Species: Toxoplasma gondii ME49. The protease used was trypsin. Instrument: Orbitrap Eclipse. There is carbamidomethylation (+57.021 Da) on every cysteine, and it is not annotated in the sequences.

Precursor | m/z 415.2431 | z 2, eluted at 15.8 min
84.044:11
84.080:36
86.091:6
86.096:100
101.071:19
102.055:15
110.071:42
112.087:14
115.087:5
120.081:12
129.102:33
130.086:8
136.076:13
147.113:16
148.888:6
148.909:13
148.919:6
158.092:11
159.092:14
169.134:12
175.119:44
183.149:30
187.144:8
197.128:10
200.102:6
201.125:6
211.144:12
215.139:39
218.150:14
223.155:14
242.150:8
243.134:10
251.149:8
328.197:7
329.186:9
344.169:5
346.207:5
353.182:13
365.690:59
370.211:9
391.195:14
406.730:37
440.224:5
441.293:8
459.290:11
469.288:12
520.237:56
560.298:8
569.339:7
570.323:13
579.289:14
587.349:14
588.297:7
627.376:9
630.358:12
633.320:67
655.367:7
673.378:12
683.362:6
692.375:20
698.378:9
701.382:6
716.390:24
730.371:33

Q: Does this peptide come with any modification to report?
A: No reportable modification.

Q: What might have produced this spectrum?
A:
1. LEQLQAK	secure

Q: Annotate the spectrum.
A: y1 = 147.113; y2 = 218.150; y3 = 346.207; y4 = 459.290; y5 = 587.349; y6 = 716.390; b2 = 243.134; b6 = 683.362; y1-18 = 129.102; y1-17 = 130.086; y2-17 = 201.125; y3-18 = 328.197; y3-17 = 329.186; y5-17 = 570.323; y6-18 = 698.378; b3-18 = 353.182; a2 = 215.139; parent-17^2 = 406.730; imm(E-18) = 84.044; imm(K-17) = 84.080; imm(L/I) = 86.096; imm(Q) = 101.071; imm(E) = 102.055

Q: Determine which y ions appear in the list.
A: y1, y2, y3, y4, y5 and y6.